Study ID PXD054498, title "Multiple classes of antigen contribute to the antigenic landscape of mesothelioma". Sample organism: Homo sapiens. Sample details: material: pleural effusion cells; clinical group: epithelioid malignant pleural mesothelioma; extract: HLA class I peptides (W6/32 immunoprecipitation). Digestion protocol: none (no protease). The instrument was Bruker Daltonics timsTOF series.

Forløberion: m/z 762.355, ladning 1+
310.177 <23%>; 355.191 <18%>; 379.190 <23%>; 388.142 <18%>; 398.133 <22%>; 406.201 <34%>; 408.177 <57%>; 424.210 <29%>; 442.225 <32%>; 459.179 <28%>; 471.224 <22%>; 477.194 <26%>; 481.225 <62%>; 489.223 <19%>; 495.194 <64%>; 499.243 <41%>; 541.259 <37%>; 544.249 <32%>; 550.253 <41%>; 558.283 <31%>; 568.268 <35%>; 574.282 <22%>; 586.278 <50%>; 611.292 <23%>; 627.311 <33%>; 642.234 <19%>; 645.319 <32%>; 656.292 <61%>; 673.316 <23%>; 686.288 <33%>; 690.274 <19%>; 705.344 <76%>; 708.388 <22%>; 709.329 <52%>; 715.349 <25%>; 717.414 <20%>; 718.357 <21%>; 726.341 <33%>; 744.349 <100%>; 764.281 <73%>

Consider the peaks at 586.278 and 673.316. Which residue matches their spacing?
The interval measures 87.038 and matches serine (S), residue mass 87.032.

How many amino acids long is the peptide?
The peptide is 9 residues long.

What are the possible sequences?
GPISSGSSA
Conf.: 95%

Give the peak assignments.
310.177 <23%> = ?; 355.191 <18%> = b4; 379.190 <23%> = ?; 388.142 <18%> = ?; 398.133 <22%> = ?; 406.201 <34%> = ?; 408.177 <57%> = y5; 424.210 <29%> = b5-H2O; 442.225 <32%> = b5; 459.179 <28%> = ?; 471.224 <22%> = ?; 477.194 <26%> = y6-H2O; 481.225 <62%> = b6-H2O; 489.223 <19%> = ?; 495.194 <64%> = y6; 499.243 <41%> = b6; 541.259 <37%> = ?; 544.249 <32%> = ?; 550.253 <41%> = ?; 558.283 <31%> = a7; 568.268 <35%> = b7-H2O; 574.282 <22%> = ?; 586.278 <50%> = b7; 611.292 <23%> = ?; 627.311 <33%> = ?; 642.234 <19%> = ?; 645.319 <32%> = a8; 656.292 <61%> = ?; 673.316 <23%> = b8; 686.288 <33%> = ?; 690.274 <19%> = ?; 705.344 <76%> = y8; 708.388 <22%> = ?; 709.329 <52%> = ?; 715.349 <25%> = ?; 717.414 <20%> = ?; 718.357 <21%> = ?; 726.341 <33%> = ?; 744.349 <100%> = precursor-H2O; 764.281 <73%> = ?

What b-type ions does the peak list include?
b4, b5, b6, b7 and b8.

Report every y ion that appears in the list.
y5, y6 and y8.

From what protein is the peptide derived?
Prelamin-A/C (LMNA, P02545), residues 609 to 617.